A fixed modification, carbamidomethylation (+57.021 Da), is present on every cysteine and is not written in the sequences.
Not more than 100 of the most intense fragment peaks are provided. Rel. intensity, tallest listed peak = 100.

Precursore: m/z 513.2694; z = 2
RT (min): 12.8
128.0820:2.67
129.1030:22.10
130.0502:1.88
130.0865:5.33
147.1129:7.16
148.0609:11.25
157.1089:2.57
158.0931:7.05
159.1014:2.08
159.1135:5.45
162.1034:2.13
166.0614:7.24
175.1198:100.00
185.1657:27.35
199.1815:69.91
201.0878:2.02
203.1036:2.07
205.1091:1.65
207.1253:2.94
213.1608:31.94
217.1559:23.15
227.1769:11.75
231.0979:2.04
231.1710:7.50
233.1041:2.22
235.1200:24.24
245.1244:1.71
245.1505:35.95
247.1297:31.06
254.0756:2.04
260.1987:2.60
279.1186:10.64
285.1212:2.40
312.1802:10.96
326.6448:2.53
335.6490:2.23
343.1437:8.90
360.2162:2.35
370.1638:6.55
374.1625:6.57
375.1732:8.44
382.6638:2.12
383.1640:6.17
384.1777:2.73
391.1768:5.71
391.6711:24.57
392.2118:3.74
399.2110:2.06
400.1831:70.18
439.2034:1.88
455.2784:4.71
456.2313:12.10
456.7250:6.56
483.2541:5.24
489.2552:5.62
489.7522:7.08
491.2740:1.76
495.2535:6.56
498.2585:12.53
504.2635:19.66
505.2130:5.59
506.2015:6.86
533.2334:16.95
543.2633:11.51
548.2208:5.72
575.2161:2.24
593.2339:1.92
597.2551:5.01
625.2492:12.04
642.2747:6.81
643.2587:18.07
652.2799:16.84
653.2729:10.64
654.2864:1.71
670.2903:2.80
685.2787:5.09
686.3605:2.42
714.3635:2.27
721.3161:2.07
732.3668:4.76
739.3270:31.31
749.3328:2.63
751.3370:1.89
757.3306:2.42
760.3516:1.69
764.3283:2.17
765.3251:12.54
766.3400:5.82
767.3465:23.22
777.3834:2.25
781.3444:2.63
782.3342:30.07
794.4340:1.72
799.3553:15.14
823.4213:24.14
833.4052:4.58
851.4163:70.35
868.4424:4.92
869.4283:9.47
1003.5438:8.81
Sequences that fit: no peptide assigned

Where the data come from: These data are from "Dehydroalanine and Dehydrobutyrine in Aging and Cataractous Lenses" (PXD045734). Material from Homo sapiens was analysed. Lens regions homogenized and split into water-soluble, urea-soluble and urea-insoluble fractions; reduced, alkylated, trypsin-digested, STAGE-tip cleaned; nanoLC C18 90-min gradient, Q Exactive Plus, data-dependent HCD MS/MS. Sample conditions: material: lens fiber cells; extract: urea-insoluble fraction. The proteins were cleaved with trypsin. Fragmentation | HCD.